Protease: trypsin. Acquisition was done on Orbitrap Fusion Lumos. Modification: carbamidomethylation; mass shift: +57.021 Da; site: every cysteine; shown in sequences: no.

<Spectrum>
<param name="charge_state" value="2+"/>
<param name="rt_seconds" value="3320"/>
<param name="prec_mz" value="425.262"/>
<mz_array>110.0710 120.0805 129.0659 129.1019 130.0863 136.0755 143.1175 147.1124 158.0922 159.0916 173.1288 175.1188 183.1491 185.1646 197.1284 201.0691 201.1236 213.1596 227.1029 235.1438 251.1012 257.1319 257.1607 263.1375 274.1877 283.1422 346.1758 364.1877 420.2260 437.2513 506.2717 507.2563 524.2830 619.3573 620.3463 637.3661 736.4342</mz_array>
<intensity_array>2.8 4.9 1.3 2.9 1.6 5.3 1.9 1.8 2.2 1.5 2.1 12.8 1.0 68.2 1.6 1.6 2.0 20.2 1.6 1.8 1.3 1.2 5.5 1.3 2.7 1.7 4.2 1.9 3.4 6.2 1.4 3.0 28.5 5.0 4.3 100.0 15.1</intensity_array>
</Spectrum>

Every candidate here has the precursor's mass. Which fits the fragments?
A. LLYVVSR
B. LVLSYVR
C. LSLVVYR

Which one? B, LVLSYVR.

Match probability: 98%
Fragment annotation: 136.08 immonium Y | 158.09 y1-NH3+ | 173.13 int(LS-CO) | 175.12 y1+ | 185.16 a2+ | 201.12 int(LS) | 213.16 b2+ | 235.14 int(YV-CO) | 251.10 int(SY) | 257.16 y2-NH3+ | 263.14 int(YV) | 274.19 y2+ | 346.18 int(LSY-H2O) | 364.19 int(LSY) | 420.23 y3-NH3+ | 437.25 y3+ | 506.27 y4-H2O+ | 507.26 y4-NH3+ | 524.28 y4+ | 619.36 y5-H2O+ | 620.35 y5-NH3+ | 637.37 y5+ | 736.43 y6+